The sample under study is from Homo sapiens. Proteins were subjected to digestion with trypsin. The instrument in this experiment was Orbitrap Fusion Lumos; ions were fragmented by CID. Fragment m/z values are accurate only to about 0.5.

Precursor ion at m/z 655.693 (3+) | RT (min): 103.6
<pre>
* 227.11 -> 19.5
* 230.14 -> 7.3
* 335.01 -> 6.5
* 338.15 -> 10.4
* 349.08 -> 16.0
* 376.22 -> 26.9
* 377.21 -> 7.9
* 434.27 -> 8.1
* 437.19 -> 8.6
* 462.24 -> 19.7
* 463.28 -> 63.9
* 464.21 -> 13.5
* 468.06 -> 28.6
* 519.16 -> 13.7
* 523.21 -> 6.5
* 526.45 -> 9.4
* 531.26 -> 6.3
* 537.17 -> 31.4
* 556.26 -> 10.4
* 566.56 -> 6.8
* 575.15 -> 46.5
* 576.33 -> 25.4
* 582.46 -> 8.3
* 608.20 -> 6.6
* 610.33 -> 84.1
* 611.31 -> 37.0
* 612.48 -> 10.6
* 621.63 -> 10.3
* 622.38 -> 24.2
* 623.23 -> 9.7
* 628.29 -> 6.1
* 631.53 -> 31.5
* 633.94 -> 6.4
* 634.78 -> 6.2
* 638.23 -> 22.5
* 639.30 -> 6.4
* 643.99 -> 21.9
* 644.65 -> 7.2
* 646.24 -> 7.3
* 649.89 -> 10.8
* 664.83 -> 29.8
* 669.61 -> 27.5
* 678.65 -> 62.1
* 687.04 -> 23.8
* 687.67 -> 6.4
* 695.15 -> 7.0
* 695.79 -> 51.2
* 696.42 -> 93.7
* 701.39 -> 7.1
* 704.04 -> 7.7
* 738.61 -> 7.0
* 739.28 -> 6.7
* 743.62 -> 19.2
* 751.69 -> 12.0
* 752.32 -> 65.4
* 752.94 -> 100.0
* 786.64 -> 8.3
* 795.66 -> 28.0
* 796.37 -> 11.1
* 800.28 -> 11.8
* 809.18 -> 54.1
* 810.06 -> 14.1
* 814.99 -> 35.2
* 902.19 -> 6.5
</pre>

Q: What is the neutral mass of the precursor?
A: First m/z − 1.00728, then × 3: 1964.057 Da.

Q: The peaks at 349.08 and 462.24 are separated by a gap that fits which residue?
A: They sit 113.16 apart, and that matches leucine or isoleucine (L/I) (residue mass 113.08).

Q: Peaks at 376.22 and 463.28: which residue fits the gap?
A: Spacing 87.06 -> serine (S), residue mass 87.03.

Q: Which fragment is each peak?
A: 349.08 [b3], 376.22 [y1], 377.21 [y1 M+1], 462.24 [b4], 463.28 [y2], 464.21 [y2 M+1], 575.15 [y8²⁺ or b5], 582.46 [y13³⁺], 610.33 [y3], 611.31 [y3 M+1], 631.53 [y9²⁺], 649.89 [precursor-H2O³⁺], 678.65 [b12²⁺], 687.04 [y10-H2O²⁺], 695.79 [y10²⁺], 752.32 [y11²⁺ or b13²⁺], 795.66 [b14²⁺], 809.18 [y12²⁺]

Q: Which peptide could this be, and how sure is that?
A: YGQLIEINSHSLFSK(tmt)
P(correct): 0.99
Not ruled out: none

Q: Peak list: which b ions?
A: b3, b4, b12 and b14.

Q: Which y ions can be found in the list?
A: y1, y2, y3, y9, y10, y12 and y13.

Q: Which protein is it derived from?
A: Pachytene checkpoint protein 2 homolog (TRIP13, Q15645), residues 206 to 220.